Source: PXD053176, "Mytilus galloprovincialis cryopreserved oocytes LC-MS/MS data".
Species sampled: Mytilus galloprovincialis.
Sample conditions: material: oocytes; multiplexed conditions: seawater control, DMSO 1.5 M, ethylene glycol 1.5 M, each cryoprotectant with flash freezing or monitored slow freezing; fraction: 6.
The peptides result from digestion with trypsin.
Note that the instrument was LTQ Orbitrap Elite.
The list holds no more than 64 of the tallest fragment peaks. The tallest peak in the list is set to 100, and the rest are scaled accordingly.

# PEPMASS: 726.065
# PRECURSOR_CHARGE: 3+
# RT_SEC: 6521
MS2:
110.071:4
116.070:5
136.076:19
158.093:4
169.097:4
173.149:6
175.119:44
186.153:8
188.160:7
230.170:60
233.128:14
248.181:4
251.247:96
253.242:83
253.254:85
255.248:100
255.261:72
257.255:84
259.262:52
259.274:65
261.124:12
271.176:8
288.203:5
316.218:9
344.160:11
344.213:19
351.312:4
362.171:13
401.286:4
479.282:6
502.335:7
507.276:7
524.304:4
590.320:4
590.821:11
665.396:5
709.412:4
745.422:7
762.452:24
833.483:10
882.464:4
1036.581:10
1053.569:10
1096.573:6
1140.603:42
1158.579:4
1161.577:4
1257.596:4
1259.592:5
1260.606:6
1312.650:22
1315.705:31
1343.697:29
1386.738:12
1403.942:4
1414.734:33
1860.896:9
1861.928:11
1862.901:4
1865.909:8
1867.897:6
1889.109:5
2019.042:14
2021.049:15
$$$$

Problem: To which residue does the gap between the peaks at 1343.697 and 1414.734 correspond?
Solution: Measured gap 71.037 versus residue mass 71.037: a match to alanine (A).

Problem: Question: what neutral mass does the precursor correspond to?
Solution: Neutral mass = 3 × (m/z − 1.00728) = 2175.173 Da.

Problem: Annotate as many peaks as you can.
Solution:
* 175.119 = y1 +R
* 288.203 = y2 +L
* 401.286 = y3 +I
* 502.335 = y4 +T
* 665.396 = y5 +Y
* 762.452 = y6 +P
* 833.483 = y7 +A
* 1053.569 = y9 +GY
* 1140.603 = y10 +S
* 1312.650 = y12 +GD
* 344.213 = b1 +(tmt)-N
* 507.276 = b2 +Y
* 1036.581 = b5 +K(tmt)GD
* 590.821 = b7^2 +SG
* 1343.697 = b8 +Y
* 1414.734 = b9 +A
* 158.093 = y1-NH3
* 271.176 = y2-NH3
* 745.422 = y6-NH3
* 316.218 = a1
* 479.282 = a2
* 1315.705 = a8
* 1386.738 = a9
* 344.160 = int. PYT-H2O
* 362.171 = int. PYT
* 136.076 = Y immonium
* 230.170 = whole tag

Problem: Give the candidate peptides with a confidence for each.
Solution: (tmt)-NYK(tmt)GDSGYAPYTILR
Certainty: 99%

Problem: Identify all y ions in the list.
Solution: y1, y2, y3, y4, y5, y6, y7, y9, y10 and y12.

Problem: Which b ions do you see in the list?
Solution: b1, b2, b5, b7, b8 and b9.

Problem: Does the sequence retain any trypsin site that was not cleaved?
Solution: The number of missed sites is 1: after K3.

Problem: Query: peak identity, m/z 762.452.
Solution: The ion y6 accounts for m/z 762.452: the last 6 residues (PYTILR), charge 1+.